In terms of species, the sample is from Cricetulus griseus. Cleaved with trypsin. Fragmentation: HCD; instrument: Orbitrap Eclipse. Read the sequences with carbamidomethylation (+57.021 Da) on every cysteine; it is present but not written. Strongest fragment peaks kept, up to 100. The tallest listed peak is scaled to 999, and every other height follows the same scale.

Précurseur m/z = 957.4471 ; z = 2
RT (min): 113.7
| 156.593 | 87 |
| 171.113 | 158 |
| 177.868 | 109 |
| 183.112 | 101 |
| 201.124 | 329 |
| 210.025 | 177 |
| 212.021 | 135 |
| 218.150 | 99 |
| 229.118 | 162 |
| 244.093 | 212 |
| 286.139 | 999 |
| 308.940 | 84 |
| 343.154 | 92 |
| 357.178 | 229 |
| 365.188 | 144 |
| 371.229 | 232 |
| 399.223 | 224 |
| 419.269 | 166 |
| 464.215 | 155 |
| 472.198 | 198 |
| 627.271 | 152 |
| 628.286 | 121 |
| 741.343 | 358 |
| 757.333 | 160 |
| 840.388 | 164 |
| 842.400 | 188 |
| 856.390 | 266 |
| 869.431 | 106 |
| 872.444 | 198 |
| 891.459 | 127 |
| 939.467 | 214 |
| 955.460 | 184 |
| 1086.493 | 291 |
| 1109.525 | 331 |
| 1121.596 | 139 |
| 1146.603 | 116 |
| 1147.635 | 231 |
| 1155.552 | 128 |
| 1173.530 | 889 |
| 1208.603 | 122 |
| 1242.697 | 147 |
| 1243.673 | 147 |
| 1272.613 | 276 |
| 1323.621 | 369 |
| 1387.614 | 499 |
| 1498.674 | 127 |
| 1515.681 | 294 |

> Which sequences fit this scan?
{"GIDIQDVSMVVNYDM[+15.9949]AK": "high, 95%"}

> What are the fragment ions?
218.150,y2
365.188,y3
757.333,y6
856.390,y7
955.460,y8
1086.493,y9
1173.530,y10
1272.613,y11
1387.614,y12
1515.681,y13
171.113,b2
286.139,b3
399.223,b4
201.124,y2-17
891.459,y8-64
1109.525,y10-64
1208.603,y11-64
628.286,y11-17^2
1323.621,y12-64
1498.674,y13-17
371.229,a4
229.118,internal-ID
244.093,internal-QD
357.178,internal-DIQ

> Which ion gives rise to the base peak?
For m/z 286.139, the assignment is b3: the first 3 residues (GID), charge 1+.

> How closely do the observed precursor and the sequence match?
The deviation from the calculated m/z of 957.4528 is -6.0 ppm.